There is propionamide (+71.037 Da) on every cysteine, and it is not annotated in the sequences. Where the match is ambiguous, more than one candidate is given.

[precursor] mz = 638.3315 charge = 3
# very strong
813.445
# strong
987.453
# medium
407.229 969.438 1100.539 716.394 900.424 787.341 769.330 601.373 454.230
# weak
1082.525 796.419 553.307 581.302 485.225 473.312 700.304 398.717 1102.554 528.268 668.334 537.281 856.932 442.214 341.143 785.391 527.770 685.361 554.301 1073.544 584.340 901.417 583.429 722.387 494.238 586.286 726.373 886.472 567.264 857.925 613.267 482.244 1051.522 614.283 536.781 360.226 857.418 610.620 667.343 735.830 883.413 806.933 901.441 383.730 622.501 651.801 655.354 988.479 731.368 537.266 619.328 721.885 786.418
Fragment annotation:
m/z 360.226: y3 +VNK
m/z 473.312: y4 +L
m/z 601.373: y5 +Q
m/z 716.394: y6 +D
m/z 813.445: y7 +P
m/z 407.229: y7++
m/z 856.932: y16++
m/z 482.244: b5
m/z 581.302: b6 +V
m/z 785.391: b8 +GF
m/z 900.424: b9 +D
m/z 987.453: b10 +S
m/z 494.238: b10++
m/z 1100.539: b11 +L
m/z 584.340: y5-NH3
m/z 796.419: y7-NH3
m/z 398.717: y7-NH3++
m/z 969.438: b10-H2O
m/z 485.225: b10-H2O++
m/z 1082.525: b11-H2O
m/z 553.307: a6
m/z 454.230: int(LPDQ)
m/z 667.343: int(PDQLVN)
Shortlist: {"SLSGHVGFDSLPDQLVNK": "secure, 99%"}
Modified residues: none
Calculated mass: 1911.9690 Da
Precursor mass error: +1.9 ppm
Share of listed intensity explained: 69%
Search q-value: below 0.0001
From protein: Septin-11 (SEPTIN11, Q9NVA2)
Location: 17-34
Species: Homo sapiens
Cleavage: one end was not made by the enzyme
Order not fixed by the main ion series: S1-L2, S3-H5, G7-F8, V16-K18

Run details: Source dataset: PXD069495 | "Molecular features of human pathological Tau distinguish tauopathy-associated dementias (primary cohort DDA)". The sample was obtained from Homo sapiens. Sample conditions: material: cerebral cortex; clinical group: chronic traumatic encephalopathy; extract: sarkosyl-insoluble fraction. Proteolytic enzyme: trypsin. Recorded on timsTOF Pro.